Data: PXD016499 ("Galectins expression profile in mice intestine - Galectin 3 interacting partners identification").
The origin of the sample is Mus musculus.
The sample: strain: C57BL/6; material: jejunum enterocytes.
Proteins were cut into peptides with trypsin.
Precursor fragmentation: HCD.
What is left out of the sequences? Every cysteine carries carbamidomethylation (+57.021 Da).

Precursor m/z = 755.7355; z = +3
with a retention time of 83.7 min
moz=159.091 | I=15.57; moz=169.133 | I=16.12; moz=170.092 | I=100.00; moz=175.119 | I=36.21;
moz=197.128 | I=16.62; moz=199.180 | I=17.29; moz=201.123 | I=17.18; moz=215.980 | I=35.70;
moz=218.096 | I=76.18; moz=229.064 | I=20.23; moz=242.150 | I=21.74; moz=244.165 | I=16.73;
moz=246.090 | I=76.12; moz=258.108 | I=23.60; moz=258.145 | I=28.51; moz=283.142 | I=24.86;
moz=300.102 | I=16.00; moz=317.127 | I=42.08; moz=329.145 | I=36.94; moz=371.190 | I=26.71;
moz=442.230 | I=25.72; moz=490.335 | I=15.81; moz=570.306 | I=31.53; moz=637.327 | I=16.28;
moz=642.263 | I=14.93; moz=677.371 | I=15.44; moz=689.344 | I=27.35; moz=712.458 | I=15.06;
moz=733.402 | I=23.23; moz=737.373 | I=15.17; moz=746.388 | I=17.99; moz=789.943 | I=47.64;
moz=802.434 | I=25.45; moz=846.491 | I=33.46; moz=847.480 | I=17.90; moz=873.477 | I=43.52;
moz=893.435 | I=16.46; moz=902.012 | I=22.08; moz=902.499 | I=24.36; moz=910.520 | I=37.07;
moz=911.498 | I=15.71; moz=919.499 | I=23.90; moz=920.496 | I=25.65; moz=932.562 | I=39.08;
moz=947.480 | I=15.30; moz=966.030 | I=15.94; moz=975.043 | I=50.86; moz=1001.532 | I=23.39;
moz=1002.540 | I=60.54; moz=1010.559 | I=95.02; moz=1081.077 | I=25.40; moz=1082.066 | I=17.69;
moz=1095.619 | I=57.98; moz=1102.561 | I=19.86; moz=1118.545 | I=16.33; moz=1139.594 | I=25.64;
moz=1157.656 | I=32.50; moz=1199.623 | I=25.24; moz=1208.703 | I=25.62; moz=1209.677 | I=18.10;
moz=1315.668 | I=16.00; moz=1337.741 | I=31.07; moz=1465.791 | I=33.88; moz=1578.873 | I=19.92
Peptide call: NMAEQIIQEIYSQVQSKKK - 99%
Precursor mass error: +0.5 ppm; Cleavages seen: 11 of 18; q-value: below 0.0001; Observed mass: 2264.185 Da
Annotated peaks:
mz,ion
218.096,a2
229.064,b2-NH3
242.150,internal-QI
246.090,b2
258.108,internal-EQ
300.102,b3-NH3
317.127,b3
329.145,internal-AEQ
371.190,internal-EQI
442.230,internal-AEQI
490.335,y4
733.402,y12++
789.943,y13++
846.491,y14++
902.012,y15-NH3++
910.520,y15++
932.562,y8
966.030,y16-H2O++
975.043,y16++
1001.532,y17-H2O++
1010.559,y17++
1095.619,y9
1208.703,y10
1337.741,y11
1465.791,y12
1578.873,y13